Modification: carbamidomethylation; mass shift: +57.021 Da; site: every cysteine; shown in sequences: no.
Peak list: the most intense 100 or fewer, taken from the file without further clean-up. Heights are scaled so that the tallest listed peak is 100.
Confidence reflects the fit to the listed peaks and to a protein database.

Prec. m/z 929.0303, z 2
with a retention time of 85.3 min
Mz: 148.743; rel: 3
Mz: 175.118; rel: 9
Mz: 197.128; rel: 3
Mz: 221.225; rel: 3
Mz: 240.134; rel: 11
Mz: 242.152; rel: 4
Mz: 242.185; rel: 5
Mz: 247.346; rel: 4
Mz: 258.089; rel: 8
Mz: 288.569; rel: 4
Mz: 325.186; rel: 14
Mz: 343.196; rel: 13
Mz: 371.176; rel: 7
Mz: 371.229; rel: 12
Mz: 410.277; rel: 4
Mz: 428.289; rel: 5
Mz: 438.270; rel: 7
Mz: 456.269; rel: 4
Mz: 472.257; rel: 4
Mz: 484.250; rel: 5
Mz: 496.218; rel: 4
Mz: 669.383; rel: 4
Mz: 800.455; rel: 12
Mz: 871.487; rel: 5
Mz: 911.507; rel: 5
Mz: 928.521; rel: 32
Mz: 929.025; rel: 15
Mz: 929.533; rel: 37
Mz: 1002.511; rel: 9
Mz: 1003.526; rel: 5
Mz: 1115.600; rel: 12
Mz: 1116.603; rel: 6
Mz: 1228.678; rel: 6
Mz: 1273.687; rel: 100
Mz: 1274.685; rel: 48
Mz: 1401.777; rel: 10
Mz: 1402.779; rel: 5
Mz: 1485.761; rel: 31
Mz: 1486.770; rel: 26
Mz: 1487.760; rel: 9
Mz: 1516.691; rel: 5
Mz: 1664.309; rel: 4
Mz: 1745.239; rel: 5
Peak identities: y1+ (175.12); y7+ (800.46); y11+ (1273.69); y12+ (1401.78); b3+ (242.15); b4+ (343.20); b4-H2O+ (325.19); b5-H2O+ (438.27); precursor++ (929.03); LK internal (242.19); y11+ 13C (1274.69); y12+ 13C (1402.78)
Plausible peptides:
1. AGLTLKPQTFPLTVTNR (probable, 90%)
Elemental formula: C84H141N23O24; Monoisotopic mass: 1856.0520 Da; Precursor error: -3.2 ppm; Bonds covered: 6 of 16; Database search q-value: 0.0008; Protein: BOS complex subunit NOMO1 (NOMO1, Q15155); Species: Homo sapiens; Measured neutral mass: 1856.046 Da; Order not shown by the fragments: A1-L3, P7-F10, P11-N16

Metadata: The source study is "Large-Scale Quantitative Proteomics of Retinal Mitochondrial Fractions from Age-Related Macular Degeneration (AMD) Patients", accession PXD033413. Source species: Homo sapiens. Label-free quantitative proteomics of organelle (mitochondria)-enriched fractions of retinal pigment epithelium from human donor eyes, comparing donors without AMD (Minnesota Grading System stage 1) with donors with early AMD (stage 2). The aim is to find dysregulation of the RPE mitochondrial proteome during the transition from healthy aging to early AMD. Conditions of this sample: material: retinal pigment epithelium, organelle-enriched fraction; clinical group: no AMD (Minnesota Grading System stage 1). The protease used was trypsin. The experiment used Orbitrap Fusion Lumos as its mass spectrometer.